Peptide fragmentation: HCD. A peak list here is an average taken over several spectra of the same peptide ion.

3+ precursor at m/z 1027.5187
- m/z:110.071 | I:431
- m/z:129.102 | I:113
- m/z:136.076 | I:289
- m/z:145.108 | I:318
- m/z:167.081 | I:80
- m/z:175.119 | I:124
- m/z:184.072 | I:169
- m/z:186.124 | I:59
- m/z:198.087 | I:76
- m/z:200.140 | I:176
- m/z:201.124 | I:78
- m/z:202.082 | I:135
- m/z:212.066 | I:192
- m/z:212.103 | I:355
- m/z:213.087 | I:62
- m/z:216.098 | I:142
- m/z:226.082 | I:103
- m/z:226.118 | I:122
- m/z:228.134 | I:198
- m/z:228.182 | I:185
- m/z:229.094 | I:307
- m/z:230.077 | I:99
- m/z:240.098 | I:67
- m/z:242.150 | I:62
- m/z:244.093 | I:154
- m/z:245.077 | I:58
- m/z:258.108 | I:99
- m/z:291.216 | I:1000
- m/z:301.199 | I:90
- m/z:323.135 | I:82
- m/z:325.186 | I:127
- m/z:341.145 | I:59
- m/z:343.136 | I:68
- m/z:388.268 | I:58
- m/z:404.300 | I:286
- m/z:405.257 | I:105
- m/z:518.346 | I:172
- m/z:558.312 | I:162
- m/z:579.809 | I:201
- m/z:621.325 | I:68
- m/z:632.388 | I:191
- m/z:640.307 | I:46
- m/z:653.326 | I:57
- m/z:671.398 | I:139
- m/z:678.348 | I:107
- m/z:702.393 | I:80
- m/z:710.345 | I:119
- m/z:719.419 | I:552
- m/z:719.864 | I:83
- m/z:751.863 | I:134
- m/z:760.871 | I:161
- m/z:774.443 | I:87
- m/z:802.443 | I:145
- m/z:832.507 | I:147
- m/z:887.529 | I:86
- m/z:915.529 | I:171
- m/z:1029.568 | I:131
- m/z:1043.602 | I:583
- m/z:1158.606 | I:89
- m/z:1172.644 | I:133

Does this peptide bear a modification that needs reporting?
Yes, the peptide carries an iTRAQ 4-plex tag on the N-terminus, oxidation on M9, oxidation on M12 and an iTRAQ 4-plex tag on K23.

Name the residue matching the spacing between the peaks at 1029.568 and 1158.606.
The difference is 129.038, which corresponds to glutamate (E), residue mass 129.043.

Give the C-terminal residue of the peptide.
Residue: lysine (K).

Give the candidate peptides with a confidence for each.
(itraq4)-RQELMLNEM(ox)NTM(ox)LQEPNISNNLK(itraq4)
Match probability: 99%

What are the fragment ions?
291.216: y1, 1043.602: y8, 719.419: y5, 212.103: internal PN, 145.108: intact tag, 229.094: internal NN, 404.300: y2, 579.809: b8^2, 228.134: internal LN, 632.388: y4, 200.140: internal LN-CO, 518.346: y3, 915.529: b6, 184.072: internal SN-H2O, 558.312: b3, 760.871: b11^2, 244.093: internal NE, 832.507: y6, 802.443: b5, 216.098: internal NT, 671.398: b4, 202.082: internal SN, 751.863: b11-H2O^2, 1172.644: y9, 1029.568: b7, 325.186: internal PNI, 710.345: b10^2, 226.082: internal NE-H2O, 258.108: internal QE, 1158.606: b8, 774.443: a5, 887.529: a6, 323.135: internal EPN-H2O, 702.393: y5-NH3, 201.124: internal IS, 198.087: internal NT-H2O, 240.098: internal QE-H2O, 242.150: internal LQ, 341.145: internal EPN, 653.326: b9^2, 640.307: internal PNISNN

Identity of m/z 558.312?
mz=558.312; ion=b3; description=the first 3 residues (RQE), charge 1+

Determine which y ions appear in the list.
y1, y2, y3, y4, y5, y6, y8 and y9.

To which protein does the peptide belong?
Aminopeptidase N (M1AAP, O96935), residues 1053 to 1075.

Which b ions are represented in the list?
b3, b4, b5, b6, b7, b8, b9, b10 and b11.